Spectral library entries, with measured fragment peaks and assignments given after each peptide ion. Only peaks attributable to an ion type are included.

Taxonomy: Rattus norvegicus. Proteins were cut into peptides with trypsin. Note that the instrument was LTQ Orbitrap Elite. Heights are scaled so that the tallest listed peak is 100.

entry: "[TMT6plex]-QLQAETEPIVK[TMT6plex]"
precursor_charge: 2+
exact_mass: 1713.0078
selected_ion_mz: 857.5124
mz: [211.144, 230.170, 330.234, 358.229, 376.276, 443.321, 471.314, 475.344, 571.380, 599.371, 642.417, 670.410, 685.482, 799.452, 848.511, 849.000, 900.497, 1029.542, 1338.792]
i: [7.0, 93.4, 25.6, 77.4, 65.5, 12.9, 44.7, 37.7, 10.9, 51.9, 7.5, 26.2, 100.0, 42.9, 6.7, 26.5, 16.2, 49.4, 7.6]
assignment: ["int(PI)", "intact tag", "a(1)", "b(1)", "y(1)", "a(2)", "b(2)", "y(2)", "a(3)", "b(3)", "a(4)", "b(4)", "y(4)", "b(5)", "parent-H2O²⁺", "parent-NH3²⁺", "b(6)", "b(7)", "y(10)-H2O"]
Posterior probability: 0.99

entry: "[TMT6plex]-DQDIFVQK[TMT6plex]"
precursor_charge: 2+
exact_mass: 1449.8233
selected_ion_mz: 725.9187
mz: [120.081, 230.170, 244.093, 345.197, 376.276, 473.256, 487.308, 504.334, 588.283, 603.403, 673.372, 701.367, 716.914, 717.409, 750.472, 820.442, 848.435, 863.554, 919.507, 947.503, 978.580, 1075.561, 1089.620, 1106.639]
i: [3.9, 100.0, 2.9, 31.8, 44.3, 10.4, 6.6, 39.2, 86.3, 22.3, 4.9, 30.1, 4.8, 10.8, 21.8, 6.6, 39.5, 18.4, 5.6, 25.3, 7.2, 15.0, 3.0, 7.0]
assignment: ["Imm-F", "intact tag", "int(QD)", "b(1)", "y(1)", "b(2)", "y(2)-NH3", "y(2)", "b(3)", "y(3)", "a(4)", "b(4)", "parent-H2O²⁺", "parent-NH3²⁺", "y(4)", "a(5)", "b(5)", "y(5)", "a(6)", "b(6)", "y(6)", "b(7)", "y(7)-NH3", "y(7)"]
Posterior probability: 0.99

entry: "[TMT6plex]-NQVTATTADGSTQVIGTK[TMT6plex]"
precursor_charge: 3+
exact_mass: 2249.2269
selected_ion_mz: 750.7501
mz: [101.072, 212.103, 230.113, 230.170, 288.119, 344.214, 376.276, 472.272, 477.324, 516.334, 534.345, 571.340, 629.417, 647.429, 672.388, 743.426, 746.497, 826.462, 844.474, 874.555, 927.508, 945.523, 998.550, 1016.557, 1131.584, 1188.611]
i: [4.6, 5.0, 14.5, 42.5, 5.4, 4.2, 25.7, 15.3, 25.2, 13.9, 100.0, 26.8, 9.9, 78.8, 29.4, 31.9, 17.6, 7.3, 21.1, 6.8, 6.1, 9.3, 4.5, 10.1, 13.9, 11.5]
assignment: ["Imm-Q", "int(TQ-H2O)", "int(TQ)", "intact tag", "int(TAD)", "b(1)", "y(1)", "b(2)", "y(2)", "y(3)-H2O", "y(3)", "b(3)", "y(4)-H2O", "y(4)", "b(4)", "b(5)", "y(5)", "b(6)-H2O", "b(6)", "y(6)", "b(7)-H2O", "b(7)", "b(8)-H2O", "b(8)", "b(9)", "b(10)"]
Posterior probability: 0.99

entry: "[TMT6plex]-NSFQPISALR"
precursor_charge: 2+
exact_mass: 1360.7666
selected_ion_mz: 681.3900
mz: [101.071, 112.087, 120.080, 158.092, 175.119, 230.170, 271.177, 298.176, 344.213, 431.244, 578.314, 639.388, 656.410, 672.880, 706.372, 1018.569]
i: [12.5, 7.1, 17.1, 11.1, 66.8, 100.0, 8.4, 7.4, 18.4, 19.2, 18.0, 7.6, 18.1, 15.3, 44.2, 16.0]
assignment: ["Imm-Q", "Imm-R-NH3", "Imm-F", "y(1)-NH3", "y(1)", "intact tag", "y(2)-NH3", "int(PIS)", "b(1)", "b(2)", "b(3)", "y(6)-NH3", "y(6)", "parent-NH3²⁺", "b(4)", "y(9)"]
Posterior probability: 0.99

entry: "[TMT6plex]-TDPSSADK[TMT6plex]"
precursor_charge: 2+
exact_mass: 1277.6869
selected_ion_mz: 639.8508
mz: [230.170, 331.219, 376.275, 446.245, 562.345, 649.380, 833.456, 903.444, 904.448]
i: [58.6, 12.6, 46.5, 100.0, 10.0, 10.2, 49.5, 13.7, 14.2]
assignment: ["intact tag", "b(1)", "y(1)", "b(2)", "y(3)", "y(4)", "y(6)", "b(7)", "b(7) M+1"]
Posterior probability: 0.99

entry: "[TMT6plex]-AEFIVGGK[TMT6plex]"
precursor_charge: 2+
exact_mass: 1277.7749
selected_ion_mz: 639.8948
mz: [120.081, 230.170, 273.212, 277.118, 301.207, 376.276, 390.203, 402.255, 430.250, 433.297, 490.319, 549.324, 577.318, 589.387, 662.405, 690.402, 702.470, 761.478, 789.471, 846.494, 849.538, 903.511, 978.583]
i: [3.0, 100.0, 15.9, 2.8, 22.5, 24.4, 2.5, 10.5, 38.2, 15.6, 40.2, 9.4, 40.4, 37.6, 11.9, 34.1, 14.0, 2.8, 16.8, 5.4, 13.5, 5.5, 9.3]
assignment: ["Imm-F", "intact tag", "a(1)", "int(EF)", "b(1)", "y(1)", "int(EFI)", "a(2)", "b(2)", "y(2)", "y(3)", "a(3)", "b(3)", "y(4)", "a(4)", "b(4)", "y(5)", "a(5)", "b(5)", "b(6)", "y(6)", "b(7)", "y(7)"]
Posterior probability: 0.99